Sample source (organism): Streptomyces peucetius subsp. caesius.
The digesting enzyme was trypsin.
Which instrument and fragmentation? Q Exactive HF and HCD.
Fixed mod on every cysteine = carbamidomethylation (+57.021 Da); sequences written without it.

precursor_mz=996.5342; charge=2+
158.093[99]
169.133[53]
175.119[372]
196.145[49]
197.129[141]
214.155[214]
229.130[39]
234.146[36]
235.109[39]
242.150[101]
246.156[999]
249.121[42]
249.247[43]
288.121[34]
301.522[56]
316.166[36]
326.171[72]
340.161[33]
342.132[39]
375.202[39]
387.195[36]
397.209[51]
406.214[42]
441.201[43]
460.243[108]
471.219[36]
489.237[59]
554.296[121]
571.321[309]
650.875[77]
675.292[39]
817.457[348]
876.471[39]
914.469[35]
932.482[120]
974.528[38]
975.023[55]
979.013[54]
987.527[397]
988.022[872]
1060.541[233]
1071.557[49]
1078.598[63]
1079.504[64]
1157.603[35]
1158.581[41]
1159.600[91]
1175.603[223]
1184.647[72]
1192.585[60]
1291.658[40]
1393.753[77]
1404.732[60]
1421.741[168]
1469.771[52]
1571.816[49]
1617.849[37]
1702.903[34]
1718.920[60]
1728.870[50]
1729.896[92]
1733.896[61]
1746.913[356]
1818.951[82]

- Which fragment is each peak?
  {"y1 +R": 175.119, "y2 +A": 246.156, "y3 +E": 375.202, "y5 +PV": 571.321, "y7 +FV": 817.457, "y8 +D": 932.482, "y11 2+ +VLR": 650.875, "b2 +QI": 242.150, "b10": 1175.603, "b12 +FV": 1421.741, "b14 +PV": 1617.849, "b15 +E": 1746.913, "y1-NH3": 158.093, "y2-NH3": 229.130, "y5-NH3": 554.296, "y8-H2O": 914.469, "y9-NH3": 1071.557, "y10-NH3": 1184.647, "y13-NH3": 1469.771, "y15-NH3": 1733.896, "b4-NH3": 489.237, "b6-NH3": 675.292, "b10-H2O": 1157.603, "b10-NH3": 1158.581, "b12-NH3": 1404.732, "b15-H2O": 1728.870, "b15-NH3": 1729.896, "a2": 214.155, "a12": 1393.753, "a15": 1718.920, "p-H2O 2+": 987.527, "p-NH3 2+": 988.022, "int(VP-CO)": 169.133, "int(VP)": 197.129, "int(TGE)": 288.121, "int(PVE)": 326.171, "int(PVEA)": 397.209}

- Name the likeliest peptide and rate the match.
  QIYTGEVLRDFVPVEAR
Est. probability: 0.99

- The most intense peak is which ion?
  m/z 246.156: y2, the last 2 residues (AR), charge 1+.

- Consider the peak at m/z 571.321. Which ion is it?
  m/z 571.321: y5, the last 5 residues (PVEAR), charge 1+.